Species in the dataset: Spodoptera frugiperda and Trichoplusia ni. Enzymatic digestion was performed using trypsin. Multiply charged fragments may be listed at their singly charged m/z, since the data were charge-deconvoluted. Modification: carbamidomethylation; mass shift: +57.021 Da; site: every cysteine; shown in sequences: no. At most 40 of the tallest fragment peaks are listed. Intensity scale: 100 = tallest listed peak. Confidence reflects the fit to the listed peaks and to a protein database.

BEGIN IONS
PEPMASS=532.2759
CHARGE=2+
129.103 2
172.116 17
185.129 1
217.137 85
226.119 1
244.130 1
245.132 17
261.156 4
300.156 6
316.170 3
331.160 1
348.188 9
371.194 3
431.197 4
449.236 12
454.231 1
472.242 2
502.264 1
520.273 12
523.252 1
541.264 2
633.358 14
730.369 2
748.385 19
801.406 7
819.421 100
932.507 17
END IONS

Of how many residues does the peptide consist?
It contains 10 residues.

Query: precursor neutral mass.
1062.537 Da, i.e. (m/z − 1.00728) × 2.

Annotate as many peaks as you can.
261.156 is y2 +NK | 348.188 is y3 +S | 449.236 is y4 +T | 520.273 is y5 +A | 633.358 is y6 +L | 748.385 is y7 +D | 819.421 is y8 +A | 932.507 is y9 +I | 245.132 is b2 +MI | 316.170 is b3 +A | 431.197 is b4 +D | 129.103 is y1-H2O | 244.130 is y2-NH3 | 331.160 is y3-NH3 | 502.264 is y5-H2O | 730.369 is y7-H2O | 801.406 is y8-H2O | 217.137 is a2 | 185.129 is internal IA | 300.156 is internal IAD | 371.194 is internal ADLA

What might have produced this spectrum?
1. MIADLATSNK 0.99

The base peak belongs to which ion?
m/z 819.421 = y8; the last 8 residues (ADLATSNK), charge 1+.

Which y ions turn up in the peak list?
y2, y3, y4, y5, y6, y7, y8 and y9.

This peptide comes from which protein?
UDP-glucose 6-dehydrogenase (SFRICE_007533, A0A2H1VCB3, Spodoptera frugiperda), residues 292 to 301; the same sequence is also encoded elsewhere (other genes: 2).

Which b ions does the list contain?
b2, b3 and b4.